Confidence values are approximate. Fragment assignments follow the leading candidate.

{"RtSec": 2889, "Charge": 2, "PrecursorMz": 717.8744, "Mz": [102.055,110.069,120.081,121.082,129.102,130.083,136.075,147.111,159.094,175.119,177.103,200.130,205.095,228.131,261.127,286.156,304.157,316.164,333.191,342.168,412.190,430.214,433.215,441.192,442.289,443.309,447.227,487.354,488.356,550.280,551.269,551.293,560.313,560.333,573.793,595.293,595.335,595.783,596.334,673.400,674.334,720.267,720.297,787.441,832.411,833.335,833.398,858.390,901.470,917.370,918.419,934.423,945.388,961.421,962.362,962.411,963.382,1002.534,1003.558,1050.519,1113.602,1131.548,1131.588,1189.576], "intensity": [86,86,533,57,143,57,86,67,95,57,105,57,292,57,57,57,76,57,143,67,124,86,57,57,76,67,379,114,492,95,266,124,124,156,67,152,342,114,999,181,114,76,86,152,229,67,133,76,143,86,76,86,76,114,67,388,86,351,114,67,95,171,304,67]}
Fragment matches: 147.111 y1 +K, 333.191 y2 +W, 447.227 y3 +N, 560.313 y4 +I, 673.400 y5 +I, 787.441 y6 +N, 901.470 y7 +N, 1002.534 y8 +T, 1131.588 y9 +E, 205.095 b2 +FG, 433.215 b4 +VE, 129.102 y1-H2O, 130.083 y1-NH3, 316.164 y2-NH3, 430.214 y3-NH3, 286.156 b3-H2O, 858.390 b8-NH3, 177.103 a2, 102.055 Imm-E, 120.081 Imm-F, 159.094 Imm-W
What it could be:
  FGVETNNIINWK (99%)
Mods: none
Monoisotopic mass: 1433.7303 Da
Explained intensity: 37%
Precursor neutral mass: 1433.734 Da
Stretches of unproven order: F1-G2

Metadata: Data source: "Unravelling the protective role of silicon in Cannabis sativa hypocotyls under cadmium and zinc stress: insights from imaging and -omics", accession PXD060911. The sample was obtained from Cannabis sativa. Experimental condition: material: hypocotyl; treatment: cadmium + silicon. Cleavage enzyme: trypsin. Measured on TripleTOF 6600 (CID).